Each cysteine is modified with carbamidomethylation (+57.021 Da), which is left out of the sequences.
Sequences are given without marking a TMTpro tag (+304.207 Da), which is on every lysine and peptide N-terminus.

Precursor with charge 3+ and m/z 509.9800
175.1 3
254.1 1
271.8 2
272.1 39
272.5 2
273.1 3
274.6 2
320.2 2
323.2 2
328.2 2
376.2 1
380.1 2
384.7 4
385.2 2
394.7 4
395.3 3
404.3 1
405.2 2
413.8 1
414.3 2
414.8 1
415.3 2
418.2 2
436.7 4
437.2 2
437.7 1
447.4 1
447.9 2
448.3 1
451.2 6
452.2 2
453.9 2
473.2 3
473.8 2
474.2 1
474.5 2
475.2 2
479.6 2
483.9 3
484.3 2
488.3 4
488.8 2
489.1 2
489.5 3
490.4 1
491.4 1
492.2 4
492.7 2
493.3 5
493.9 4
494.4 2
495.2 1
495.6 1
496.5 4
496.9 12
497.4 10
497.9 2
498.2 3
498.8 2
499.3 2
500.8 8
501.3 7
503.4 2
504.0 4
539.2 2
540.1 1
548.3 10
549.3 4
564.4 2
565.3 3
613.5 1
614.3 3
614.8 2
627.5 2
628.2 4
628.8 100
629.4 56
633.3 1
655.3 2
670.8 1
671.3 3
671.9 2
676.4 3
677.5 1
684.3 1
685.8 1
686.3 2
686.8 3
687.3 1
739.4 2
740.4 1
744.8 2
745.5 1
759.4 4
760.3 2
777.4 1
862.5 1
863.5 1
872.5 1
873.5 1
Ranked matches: {"AGAAAILIRDPR": "95%"}
Mods: only the fixed ones | Formula: C61[13C]7H119N19[15N]2O18 | Monoisotopic mass: 1526.9218 Da | Protein match: Iron-sulfur cluster assembly factor IBA57, mitochondrial (IBA57, Q5T440) | Measured neutral mass: 1526.918 Da
Peak identities:
- 175.1: y1
- 272.1: y2
- 548.3: y10^2
- 759.4: b6
- 436.7: b7^2
- 493.3: b8^2
- 628.8: b10^2
- 415.3: b2-H2O
- 760.3: b6+i

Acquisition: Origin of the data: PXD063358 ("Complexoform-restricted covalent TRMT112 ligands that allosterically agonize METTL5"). The sample comes from Homo sapiens. Proteolysis: trypsin. MS2 fragmentation method: CID. MS2 resolution: low (0.5 m/z tolerance).